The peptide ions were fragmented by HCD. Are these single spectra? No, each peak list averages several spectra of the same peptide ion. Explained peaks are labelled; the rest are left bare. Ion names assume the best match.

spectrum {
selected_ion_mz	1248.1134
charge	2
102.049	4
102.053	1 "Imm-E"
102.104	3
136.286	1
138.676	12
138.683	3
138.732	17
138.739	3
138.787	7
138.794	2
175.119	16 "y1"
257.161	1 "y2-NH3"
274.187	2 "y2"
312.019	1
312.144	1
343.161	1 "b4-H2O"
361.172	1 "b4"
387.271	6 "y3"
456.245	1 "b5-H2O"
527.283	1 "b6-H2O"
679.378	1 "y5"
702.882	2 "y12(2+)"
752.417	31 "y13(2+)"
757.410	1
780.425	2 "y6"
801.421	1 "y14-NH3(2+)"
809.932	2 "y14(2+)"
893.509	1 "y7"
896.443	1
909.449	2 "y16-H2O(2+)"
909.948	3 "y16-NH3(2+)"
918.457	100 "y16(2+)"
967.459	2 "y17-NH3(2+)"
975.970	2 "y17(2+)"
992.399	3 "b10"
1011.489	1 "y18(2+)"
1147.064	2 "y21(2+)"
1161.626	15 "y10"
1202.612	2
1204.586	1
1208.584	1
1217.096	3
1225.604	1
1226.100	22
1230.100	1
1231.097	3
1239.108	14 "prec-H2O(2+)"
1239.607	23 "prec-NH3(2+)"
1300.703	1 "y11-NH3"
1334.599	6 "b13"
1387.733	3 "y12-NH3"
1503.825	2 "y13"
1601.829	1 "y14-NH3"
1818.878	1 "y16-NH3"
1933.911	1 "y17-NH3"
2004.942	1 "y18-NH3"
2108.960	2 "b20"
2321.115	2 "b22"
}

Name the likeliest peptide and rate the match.
TTGTLADGC(+57.02)DVSRPGNLTYEIVR [99%]